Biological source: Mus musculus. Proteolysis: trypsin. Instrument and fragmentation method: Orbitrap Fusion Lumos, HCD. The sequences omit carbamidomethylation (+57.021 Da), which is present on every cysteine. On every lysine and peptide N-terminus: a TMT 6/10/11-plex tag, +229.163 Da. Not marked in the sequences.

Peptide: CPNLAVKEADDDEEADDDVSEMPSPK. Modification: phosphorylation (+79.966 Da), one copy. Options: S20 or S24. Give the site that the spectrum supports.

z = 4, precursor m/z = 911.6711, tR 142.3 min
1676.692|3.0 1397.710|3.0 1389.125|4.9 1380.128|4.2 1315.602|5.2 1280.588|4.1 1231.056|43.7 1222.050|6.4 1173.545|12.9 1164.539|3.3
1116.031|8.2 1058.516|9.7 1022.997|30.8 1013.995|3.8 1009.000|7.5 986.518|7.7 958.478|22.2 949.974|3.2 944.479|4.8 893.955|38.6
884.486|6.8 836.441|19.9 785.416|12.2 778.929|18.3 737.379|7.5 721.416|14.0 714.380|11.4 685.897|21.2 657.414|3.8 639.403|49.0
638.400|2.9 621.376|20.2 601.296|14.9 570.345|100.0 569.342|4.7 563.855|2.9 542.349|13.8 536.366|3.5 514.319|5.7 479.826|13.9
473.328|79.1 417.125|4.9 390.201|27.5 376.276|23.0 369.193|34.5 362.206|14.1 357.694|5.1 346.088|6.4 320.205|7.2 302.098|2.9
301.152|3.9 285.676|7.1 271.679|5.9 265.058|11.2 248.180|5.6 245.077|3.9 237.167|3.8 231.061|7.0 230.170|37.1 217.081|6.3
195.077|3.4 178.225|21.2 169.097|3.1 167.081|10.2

On the basis of y4++ at 369.193 and y4 at 737.379, the site that fits is S24, not S20. The modification resides on S24; written in full, CPNLAVKEADDDEEADDDVSEMPS[Phospho]PK.

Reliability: almost certain
Assigned peaks: 217.081 [internal SE], 230.170 [intact tag], 231.061 [internal DD], 237.167 [y2++], 245.077 [internal DE], 265.058 [internal PS[Phospho]], 271.679 [y3-H3PO4++], 302.098 [internal ADD], 320.205 [y4-H3PO4++], 346.088 [internal DDD], 362.206 [a1], 369.193 [y4++], 376.276 [y1], 390.201 [b1], 417.125 [internal ADDD], 473.328 [y2], 542.349 [y3-H3PO4], 601.296 [b3], 621.376 [b7++], 639.403 [y4-H3PO4], 657.414 [internal AVKE], 685.897 [b8++], 714.380 [b4], 721.416 [b9++], 737.379 [y4], 778.929 [b10++], 785.416 [b5], 836.441 [b11++], 884.486 [b6], 893.955 [b12++], 958.478 [b13++], 986.518 [y7-H3PO4], 1013.995 [b14-H2O++], 1022.997 [b14++], 1058.516 [b15++], 1116.031 [b16++], 1164.539 [b17-H2O++], 1173.545 [b17++], 1222.050 [b18-H2O++], 1231.056 [b18++], 1280.588 [b19++], 1315.602 [b20-NH3++]